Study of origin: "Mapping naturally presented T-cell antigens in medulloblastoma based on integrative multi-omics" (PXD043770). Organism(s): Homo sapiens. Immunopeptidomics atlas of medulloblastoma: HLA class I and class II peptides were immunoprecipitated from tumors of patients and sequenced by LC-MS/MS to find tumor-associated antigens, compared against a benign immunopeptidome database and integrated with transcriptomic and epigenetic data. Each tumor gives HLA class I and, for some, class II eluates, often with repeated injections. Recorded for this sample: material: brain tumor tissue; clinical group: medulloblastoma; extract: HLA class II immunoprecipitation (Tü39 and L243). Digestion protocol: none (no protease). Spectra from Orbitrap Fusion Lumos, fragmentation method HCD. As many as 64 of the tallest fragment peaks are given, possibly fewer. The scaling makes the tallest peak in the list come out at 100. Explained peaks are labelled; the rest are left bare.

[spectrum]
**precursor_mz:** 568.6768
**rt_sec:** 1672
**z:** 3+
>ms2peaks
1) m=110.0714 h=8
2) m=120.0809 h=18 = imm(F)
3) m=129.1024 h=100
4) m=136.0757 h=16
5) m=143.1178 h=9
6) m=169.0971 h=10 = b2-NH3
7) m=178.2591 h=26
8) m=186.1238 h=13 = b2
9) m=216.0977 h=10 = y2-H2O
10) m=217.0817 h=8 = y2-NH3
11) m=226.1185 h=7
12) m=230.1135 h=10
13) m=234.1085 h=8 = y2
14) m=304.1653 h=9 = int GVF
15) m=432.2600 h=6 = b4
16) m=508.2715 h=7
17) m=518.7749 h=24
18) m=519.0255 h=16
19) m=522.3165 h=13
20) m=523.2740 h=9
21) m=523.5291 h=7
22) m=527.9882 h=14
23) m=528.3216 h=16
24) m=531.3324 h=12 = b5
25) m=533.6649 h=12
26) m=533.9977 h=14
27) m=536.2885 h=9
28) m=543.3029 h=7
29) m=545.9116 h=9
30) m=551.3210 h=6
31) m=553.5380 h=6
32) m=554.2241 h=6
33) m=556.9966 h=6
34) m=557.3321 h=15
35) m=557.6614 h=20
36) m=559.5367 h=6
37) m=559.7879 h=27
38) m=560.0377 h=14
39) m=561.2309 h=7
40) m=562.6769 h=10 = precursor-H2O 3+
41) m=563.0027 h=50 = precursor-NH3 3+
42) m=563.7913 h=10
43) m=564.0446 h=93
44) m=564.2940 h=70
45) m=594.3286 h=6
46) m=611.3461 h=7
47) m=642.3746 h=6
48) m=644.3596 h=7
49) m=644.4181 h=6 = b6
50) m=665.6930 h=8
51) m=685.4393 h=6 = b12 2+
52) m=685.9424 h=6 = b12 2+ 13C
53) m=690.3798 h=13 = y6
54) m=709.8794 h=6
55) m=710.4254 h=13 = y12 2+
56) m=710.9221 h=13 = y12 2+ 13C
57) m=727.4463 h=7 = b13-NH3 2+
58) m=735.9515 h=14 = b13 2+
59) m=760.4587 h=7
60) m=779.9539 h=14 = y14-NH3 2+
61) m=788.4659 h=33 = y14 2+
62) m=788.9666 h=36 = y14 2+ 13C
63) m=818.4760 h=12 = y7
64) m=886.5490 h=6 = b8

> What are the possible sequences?
KGVFVLNKKNKLTQS [99%]

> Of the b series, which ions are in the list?
b2, b4, b5, b6, b8, b12 and b13.